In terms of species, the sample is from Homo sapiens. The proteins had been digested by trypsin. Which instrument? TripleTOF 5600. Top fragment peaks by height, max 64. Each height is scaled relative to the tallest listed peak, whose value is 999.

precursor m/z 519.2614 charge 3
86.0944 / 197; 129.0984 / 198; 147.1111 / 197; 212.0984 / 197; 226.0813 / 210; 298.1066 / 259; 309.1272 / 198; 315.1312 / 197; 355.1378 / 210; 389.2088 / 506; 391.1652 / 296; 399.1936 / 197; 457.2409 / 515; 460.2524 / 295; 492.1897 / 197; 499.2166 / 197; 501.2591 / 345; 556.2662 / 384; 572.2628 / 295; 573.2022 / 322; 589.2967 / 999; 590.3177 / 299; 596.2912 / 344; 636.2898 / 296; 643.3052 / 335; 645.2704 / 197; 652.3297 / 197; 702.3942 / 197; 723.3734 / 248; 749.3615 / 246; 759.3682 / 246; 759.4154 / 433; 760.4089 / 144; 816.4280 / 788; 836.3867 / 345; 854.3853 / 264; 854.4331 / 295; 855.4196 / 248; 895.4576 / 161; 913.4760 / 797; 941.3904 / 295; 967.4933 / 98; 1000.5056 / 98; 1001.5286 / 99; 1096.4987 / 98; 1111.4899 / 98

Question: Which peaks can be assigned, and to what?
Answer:
y1 +K 147.1111
y4 +GNA 389.2088
y5 +A 460.2524
y6 +E 589.2967
y9 +GGL 816.4280
y10 +P 913.4760
y10^2 457.2409
y11 +S 1000.5056
b6 556.2662
b7 +S 643.3052
b10 +PGG 854.3853
b11 +L 967.4933
y6-NH3 572.2628
y10-H2O 895.4576
b10-H2O 836.3867
int. GQE 315.1312
imm(L/I) 86.0944

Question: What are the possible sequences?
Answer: AAVGQESPGGLEAGNAK, probability 0.99

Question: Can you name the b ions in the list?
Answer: b6, b7, b10 and b11.

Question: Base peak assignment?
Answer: m/z 589.2967 = y6; the last 6 residues (EAGNAK), charge 1+.

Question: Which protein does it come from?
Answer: Sister chromatid cohesion protein PDS5 homolog A (PDS5A, Q29RF7), residues 1299 to 1315.

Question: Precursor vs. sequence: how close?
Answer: The expected m/z is 519.2619, making the error -0.9 ppm.